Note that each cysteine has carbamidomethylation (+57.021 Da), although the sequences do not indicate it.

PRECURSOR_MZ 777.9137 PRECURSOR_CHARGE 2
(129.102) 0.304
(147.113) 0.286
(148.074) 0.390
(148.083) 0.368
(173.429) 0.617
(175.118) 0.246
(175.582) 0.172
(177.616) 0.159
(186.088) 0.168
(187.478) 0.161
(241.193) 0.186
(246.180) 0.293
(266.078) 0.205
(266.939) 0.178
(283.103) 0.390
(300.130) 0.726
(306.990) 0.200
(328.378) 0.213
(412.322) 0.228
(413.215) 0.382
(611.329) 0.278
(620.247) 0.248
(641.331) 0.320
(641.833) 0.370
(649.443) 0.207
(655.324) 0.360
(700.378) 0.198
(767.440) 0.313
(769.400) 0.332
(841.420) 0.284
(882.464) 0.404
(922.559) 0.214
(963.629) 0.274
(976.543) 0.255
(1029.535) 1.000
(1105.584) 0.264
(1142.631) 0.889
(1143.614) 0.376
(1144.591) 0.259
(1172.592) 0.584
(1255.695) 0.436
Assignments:
m/z 147.113: y1 +K
m/z 246.180: y2 +V
m/z 611.329: y5 +PMH
m/z 767.440: y6 +R
m/z 882.464: y7 +D
m/z 1029.535: y8 +F
m/z 1142.631: y9 +L
m/z 1255.695: y10 +L
m/z 300.130: b3 +NGQ
m/z 413.215: b4 +L
m/z 1172.592: b10
m/z 655.324: b11++ +H
m/z 129.102: y1-H2O
m/z 283.103: b3-NH3
m/z 1144.591: a10
m/z 769.400: prec-NH3++
m/z 186.088: internal GQ
Proposed sequence: NGQLLFDRPMHVK (confident)
Mods: none | Calculated monoisotopic mass: 1553.8137 Da | Share of listed intensity explained: 54% | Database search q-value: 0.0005 | Observed mass: 1553.813 Da | Residues whose order the peaks leave open: N1-Q3, P9-M10

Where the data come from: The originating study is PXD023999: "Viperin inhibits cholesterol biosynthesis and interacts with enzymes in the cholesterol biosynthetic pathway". Organism: Homo sapiens. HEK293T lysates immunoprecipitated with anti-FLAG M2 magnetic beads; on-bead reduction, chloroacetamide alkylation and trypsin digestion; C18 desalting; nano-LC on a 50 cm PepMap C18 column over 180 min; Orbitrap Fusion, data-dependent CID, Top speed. Enzymatic digestion was performed using trypsin. MS2 spectra: HCD, acquired on Orbitrap Fusion.